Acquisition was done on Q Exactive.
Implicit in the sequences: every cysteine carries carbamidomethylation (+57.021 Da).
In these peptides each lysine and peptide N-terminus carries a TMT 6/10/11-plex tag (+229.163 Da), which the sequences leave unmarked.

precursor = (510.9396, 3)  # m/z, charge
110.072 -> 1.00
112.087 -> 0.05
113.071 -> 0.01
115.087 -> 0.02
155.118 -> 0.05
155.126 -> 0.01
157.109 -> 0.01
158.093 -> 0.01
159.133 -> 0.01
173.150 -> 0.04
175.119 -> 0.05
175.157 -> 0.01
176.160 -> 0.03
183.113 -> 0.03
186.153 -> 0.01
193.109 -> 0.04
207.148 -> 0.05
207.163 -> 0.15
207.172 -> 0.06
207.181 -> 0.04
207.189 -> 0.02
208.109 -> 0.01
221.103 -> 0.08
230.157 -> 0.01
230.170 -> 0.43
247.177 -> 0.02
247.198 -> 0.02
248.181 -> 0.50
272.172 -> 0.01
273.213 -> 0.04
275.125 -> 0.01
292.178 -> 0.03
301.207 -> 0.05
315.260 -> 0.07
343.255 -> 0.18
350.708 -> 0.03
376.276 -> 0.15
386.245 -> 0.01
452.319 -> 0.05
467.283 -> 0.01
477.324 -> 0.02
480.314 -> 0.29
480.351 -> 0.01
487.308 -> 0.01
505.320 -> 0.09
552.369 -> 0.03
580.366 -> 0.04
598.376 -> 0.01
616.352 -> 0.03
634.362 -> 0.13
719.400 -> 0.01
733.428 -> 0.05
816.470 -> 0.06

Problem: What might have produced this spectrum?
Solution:
#1 IHHT[Phospho]VEEK [near certain, 99%]

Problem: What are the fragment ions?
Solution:
mz,ion
110.07,imm(H)
230.17,cleaved tag
275.13,int HH
315.26,a1
343.26,b1
350.71,b4-H3PO4^2
376.28,y1
452.32,a2
480.31,b2
487.31,y2-H2O
505.32,y2
616.35,y3-H2O
634.36,y3
733.43,y4
816.47,y5-H3PO4